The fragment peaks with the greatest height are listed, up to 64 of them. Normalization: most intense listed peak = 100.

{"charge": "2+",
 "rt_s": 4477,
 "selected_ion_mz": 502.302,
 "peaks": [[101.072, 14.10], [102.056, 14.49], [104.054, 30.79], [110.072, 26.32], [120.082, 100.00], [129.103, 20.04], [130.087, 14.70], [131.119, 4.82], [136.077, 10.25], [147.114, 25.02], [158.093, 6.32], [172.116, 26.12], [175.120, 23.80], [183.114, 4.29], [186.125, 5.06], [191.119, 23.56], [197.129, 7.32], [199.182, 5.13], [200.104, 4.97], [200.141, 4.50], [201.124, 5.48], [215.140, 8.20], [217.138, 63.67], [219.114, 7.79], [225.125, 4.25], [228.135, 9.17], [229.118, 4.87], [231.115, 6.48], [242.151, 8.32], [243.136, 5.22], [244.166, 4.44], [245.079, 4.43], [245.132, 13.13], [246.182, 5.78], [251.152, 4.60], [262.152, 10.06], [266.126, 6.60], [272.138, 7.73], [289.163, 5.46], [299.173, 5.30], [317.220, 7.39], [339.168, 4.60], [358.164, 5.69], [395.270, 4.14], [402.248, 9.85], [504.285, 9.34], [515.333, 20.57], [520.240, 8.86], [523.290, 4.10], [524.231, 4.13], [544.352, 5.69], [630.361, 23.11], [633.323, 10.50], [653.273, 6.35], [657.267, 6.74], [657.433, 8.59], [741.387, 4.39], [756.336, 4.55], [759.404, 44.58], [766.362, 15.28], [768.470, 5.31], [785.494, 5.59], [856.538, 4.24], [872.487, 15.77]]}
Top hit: FAQLNIAVK
How sure: 99%
Alternatives: none found
Monoisotopic mass: 1002.5862 Da | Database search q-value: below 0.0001 | From protein: Eukaryotic translation initiation factor 3 subunit A (RPG1A, Q59PL9) | Measured neutral mass: 1002.589 Da
Peak labels:
101.072	immonium Q
120.082	immonium F
129.103	y1-H2O
130.087	y1-NH3
147.114	y1
191.119	a2
219.114	b2
246.182	y2
299.173	int(NIA)
317.220	y3
544.352	y5
657.433	y6
768.470	y7-NH3
785.494	y7
856.538	y8
Probably co-isolated: MLEDIINR/2 at m/z 502.27, with y1 175.120, b2 245.132, y2 289.163, y3 402.248, y4 515.333, y5 630.361, y6 759.404, y7 872.487

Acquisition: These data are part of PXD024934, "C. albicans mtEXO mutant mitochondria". The sample was obtained from Candida albicans. Sample conditions: material: isolated mitochondria; extract: FASP trypsin digest. Digestion protease: trypsin. Instrument: LTQ Orbitrap Elite; fragmentation: HCD.